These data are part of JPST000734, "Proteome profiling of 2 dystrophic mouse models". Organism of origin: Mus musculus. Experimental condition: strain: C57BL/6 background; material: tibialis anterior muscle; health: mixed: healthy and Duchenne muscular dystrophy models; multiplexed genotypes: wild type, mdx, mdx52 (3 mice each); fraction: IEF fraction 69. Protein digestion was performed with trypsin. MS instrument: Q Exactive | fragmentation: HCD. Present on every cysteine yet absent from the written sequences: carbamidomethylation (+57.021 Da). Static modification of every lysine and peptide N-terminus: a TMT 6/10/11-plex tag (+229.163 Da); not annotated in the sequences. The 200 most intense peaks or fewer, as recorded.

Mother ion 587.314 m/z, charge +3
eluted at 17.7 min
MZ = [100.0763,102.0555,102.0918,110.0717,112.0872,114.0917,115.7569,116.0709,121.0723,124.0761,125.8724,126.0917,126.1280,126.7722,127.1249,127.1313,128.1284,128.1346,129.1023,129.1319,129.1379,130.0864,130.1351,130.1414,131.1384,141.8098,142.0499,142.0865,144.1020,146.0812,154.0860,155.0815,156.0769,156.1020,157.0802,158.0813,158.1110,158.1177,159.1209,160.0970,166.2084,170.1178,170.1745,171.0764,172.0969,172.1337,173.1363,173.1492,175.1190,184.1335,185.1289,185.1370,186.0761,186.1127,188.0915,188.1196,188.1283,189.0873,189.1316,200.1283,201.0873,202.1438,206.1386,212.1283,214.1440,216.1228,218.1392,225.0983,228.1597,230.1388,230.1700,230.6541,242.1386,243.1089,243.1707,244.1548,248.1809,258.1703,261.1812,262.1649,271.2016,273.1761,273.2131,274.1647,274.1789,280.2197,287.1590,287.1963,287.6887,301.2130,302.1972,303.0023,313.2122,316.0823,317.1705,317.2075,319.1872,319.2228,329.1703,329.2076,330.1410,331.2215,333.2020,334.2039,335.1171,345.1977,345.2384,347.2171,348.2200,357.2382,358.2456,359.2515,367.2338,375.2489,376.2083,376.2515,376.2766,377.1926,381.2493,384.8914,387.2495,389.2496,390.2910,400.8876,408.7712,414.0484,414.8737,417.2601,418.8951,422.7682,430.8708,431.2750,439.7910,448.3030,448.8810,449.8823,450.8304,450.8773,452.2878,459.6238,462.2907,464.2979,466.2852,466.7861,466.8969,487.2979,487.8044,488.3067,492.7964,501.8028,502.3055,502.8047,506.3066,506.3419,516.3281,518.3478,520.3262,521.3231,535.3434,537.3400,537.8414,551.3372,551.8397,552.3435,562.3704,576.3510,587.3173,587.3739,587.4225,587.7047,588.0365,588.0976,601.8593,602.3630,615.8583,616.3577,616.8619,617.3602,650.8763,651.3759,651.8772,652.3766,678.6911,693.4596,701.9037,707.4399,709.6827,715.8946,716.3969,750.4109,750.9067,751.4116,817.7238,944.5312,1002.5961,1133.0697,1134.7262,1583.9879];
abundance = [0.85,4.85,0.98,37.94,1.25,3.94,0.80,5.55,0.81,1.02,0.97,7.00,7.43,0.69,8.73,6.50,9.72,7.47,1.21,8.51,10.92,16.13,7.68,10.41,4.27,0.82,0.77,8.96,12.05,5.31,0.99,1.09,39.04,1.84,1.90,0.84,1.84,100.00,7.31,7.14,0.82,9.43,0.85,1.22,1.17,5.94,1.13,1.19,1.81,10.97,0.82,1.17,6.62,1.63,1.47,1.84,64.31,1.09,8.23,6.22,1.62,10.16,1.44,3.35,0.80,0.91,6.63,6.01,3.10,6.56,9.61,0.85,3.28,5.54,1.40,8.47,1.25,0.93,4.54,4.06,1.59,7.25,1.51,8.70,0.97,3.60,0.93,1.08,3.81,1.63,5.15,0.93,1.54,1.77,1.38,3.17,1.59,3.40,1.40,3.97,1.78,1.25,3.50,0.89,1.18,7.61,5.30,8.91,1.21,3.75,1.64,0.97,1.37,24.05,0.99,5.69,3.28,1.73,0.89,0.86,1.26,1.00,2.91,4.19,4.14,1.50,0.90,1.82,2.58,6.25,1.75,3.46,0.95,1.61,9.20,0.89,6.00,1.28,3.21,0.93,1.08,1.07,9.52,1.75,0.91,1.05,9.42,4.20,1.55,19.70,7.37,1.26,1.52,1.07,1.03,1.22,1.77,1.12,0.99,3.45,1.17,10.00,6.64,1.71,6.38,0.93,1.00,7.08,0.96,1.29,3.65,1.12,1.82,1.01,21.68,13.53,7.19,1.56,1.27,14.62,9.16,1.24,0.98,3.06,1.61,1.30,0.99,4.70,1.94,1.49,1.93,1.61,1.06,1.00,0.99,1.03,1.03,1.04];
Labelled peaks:
156.0769: y1
243.1089: y2
330.1410: y3
422.7682: b3^2
466.2852: b4^2
1002.5961: b5
501.8028: b5^2
551.3372: b6^2
615.8583: b7^2
651.3759: b8^2
715.8946: b9^2
225.0983: y2-H2O
492.7964: b5-H2O^2
750.4109: b10-H2O^2
750.9067: b10-NH3^2
102.0555: imm. E
110.0717: imm. H
230.1700: cleaved tag
126.1280: tag reporter
127.1249: tag reporter
127.1313: tag reporter
128.1284: tag reporter
128.1346: tag reporter
129.1319: tag reporter
129.1379: tag reporter
130.1351: tag reporter
130.1414: tag reporter
131.1384: tag reporter
157.0802: y1+i
466.7861: b4^2+i
502.3055: b5^2+i
502.8047: b5^2+2i
551.8397: b6^2+i
552.3435: b6^2+2i
616.3577: b7^2+i
616.8619: b7^2+2i
617.3602: b7^2+3i
651.8772: b8^2+i
652.3766: b8^2+2i
716.3969: b9^2+i
751.4116: b10-NH3^2+i
First choice: KQESAVEAESSH (99%)
Matched intensity: 35% | Backbone bonds with an ion: 9 of 11 | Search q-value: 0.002 | Protein: Transforming, acidic coiled-coil containing protein 2 (Tacc2, E9Q8T1) | Position in protein: 1418-1429 | Protein's organism: Mus musculus